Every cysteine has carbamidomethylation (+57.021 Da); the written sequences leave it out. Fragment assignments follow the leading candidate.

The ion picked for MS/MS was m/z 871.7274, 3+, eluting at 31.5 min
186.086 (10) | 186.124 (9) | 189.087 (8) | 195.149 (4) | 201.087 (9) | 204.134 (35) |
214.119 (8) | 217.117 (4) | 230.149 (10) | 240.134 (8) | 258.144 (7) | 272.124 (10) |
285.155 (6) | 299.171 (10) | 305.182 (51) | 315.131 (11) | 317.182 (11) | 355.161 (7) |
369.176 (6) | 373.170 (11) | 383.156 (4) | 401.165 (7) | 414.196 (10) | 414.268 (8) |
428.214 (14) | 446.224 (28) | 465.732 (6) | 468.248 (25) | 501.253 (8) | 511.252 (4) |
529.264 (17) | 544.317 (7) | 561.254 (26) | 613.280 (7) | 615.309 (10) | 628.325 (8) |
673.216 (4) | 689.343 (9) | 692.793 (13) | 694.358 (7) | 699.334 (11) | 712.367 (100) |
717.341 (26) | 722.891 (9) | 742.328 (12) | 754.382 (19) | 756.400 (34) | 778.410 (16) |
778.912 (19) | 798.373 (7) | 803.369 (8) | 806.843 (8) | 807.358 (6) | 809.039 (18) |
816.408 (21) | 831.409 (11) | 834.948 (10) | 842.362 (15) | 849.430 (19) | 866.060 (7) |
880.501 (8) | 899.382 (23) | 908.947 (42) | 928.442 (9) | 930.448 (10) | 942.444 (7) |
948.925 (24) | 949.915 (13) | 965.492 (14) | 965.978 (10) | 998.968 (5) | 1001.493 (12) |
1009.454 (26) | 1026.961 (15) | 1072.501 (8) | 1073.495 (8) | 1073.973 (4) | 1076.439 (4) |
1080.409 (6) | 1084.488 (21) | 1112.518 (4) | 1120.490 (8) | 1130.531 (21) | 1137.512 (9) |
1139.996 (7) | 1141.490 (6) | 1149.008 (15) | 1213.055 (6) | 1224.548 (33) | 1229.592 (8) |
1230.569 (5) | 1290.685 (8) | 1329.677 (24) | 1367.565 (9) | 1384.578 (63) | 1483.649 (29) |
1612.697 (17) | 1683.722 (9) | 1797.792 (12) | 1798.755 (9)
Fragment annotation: 204.134 -> y2 | 305.182 -> y3 | 468.248 -> y4 | 615.309 -> y5 | 712.367 -> y6 | 849.430 -> y7 | 1009.454 -> y8 | 1137.512 -> y9 | 1224.548 -> y10 | 1384.578 -> y11 | 692.793 -> y11(2+) | 1483.649 -> y12 | 742.328 -> y12(2+) | 1612.697 -> y13 | 806.843 -> y13(2+) | 1683.722 -> y14 | 842.362 -> y14(2+) | 1797.792 -> y15 | 899.382 -> y15(2+) | 948.925 -> y16(2+) | 1026.961 -> y18(2+) | 1084.488 -> y19(2+) | 1149.008 -> y20(2+) | 1213.055 -> y21(2+) | 809.039 -> y21(3+) | 189.087 -> b2 | 317.182 -> b3 | 446.224 -> b4 | 561.254 -> b5 | 717.341 -> b7 | 816.408 -> b8 | 930.448 -> b9 | 465.732 -> b9(2+) | 1001.493 -> b10 | 501.253 -> b10(2+) | 1130.531 -> b11 | 1229.592 -> b12 | 186.124 -> y2-H2O | 694.358 -> y6-H2O | 831.409 -> y7-H2O | 1120.490 -> y9-NH3 | 1367.565 -> y11-NH3 | 1139.996 -> y20-H2O(2+) | 299.171 -> b3-H2O | 428.214 -> b4-H2O | 272.124 -> b5-H2O(2+) | 699.334 -> b7-H2O | 1112.518 -> b11-H2O | 689.343 -> a7 | 866.060 -> precursor-NH3(3+) | 186.086 -> int. NA | 201.087 -> int. AE | 214.119 -> int. VN | 230.149 -> int. TK | 240.134 -> int. KE-H2O | 258.144 -> int. KE | 285.155 -> int. VNA | 315.131 -> int. NAE | 355.161 -> int. KEN(+0.98)-H2O | 373.170 -> int. KEN(+0.98) | 401.165 -> int. EN(+0.98)GV | 414.196 -> int. VNAE
Assignment: STKEN(+0.98)GVVNAEVCSQCHPFYTGK (0.99)
PTMs: deamidation on N5; Formula: C110H169N31O39S2; Mass error: -1.2 ppm; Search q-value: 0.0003; Precursor neutral mass: 2612.160 Da; Order not shown by the fragments: S1-T2, G6-V7, G22-K23

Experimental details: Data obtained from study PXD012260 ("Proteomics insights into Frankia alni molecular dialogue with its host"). Derived from Frankia alni ACN14a. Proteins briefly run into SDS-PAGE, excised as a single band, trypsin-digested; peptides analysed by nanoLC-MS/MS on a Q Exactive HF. Recorded for this sample: strain: ACN14a. Digestion enzyme: trypsin.